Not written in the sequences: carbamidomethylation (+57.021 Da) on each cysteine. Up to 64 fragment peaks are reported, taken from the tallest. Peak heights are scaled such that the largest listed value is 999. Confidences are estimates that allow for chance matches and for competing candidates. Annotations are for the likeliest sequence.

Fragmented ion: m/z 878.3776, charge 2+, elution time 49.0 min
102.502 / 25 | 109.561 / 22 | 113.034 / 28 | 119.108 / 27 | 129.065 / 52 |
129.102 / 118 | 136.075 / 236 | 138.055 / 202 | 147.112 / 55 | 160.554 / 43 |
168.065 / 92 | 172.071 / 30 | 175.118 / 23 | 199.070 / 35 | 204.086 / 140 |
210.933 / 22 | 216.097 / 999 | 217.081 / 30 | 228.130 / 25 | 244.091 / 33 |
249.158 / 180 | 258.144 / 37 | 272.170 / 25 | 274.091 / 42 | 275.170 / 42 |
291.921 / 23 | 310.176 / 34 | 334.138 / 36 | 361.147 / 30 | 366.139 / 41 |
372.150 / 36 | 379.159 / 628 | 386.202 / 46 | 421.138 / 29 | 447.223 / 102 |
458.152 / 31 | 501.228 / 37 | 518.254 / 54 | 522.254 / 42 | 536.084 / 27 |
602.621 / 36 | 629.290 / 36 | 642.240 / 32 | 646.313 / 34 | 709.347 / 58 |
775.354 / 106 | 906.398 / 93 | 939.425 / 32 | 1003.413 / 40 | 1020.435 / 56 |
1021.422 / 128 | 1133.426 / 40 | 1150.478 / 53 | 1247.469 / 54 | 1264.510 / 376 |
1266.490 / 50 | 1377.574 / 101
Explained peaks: 147.112 y1 +K, 275.170 y2 +Q, 518.254 y4 +NE, 646.313 y5 +Q, 775.354 y6 +E, 906.398 y7 +M, 1021.422 y8 +N[Deamidated], 1264.510 y10 +NE, 216.097 b2 +TN, 379.159 b3 +Y, 129.102 y1-H2O, 258.144 y2-NH3, 386.202 y3-H2O, 501.228 y4-NH3, 629.290 y5-NH3, 1003.413 y8-H2O, 1133.426 y9-NH3, 1247.469 y10-NH3, 199.070 b2-NH3, 361.147 b3-H2O, 244.091 int(NE), 372.150 int(EQN), 136.075 Imm-Y
Peptide call: TNYINEN[Deamidated]MEQNEQK
Conf.: 0.98
Theoretical neutral mass: 1754.7417 Da
Explained intensity: 65%
Backbone bonds with an ion: 10 of 13
Taxon: Homo sapiens

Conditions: Origin (species): Homo sapiens. The sample: material: ejaculated spermatozoa. The protease here was trypsin. Ion dissociation was performed by HCD.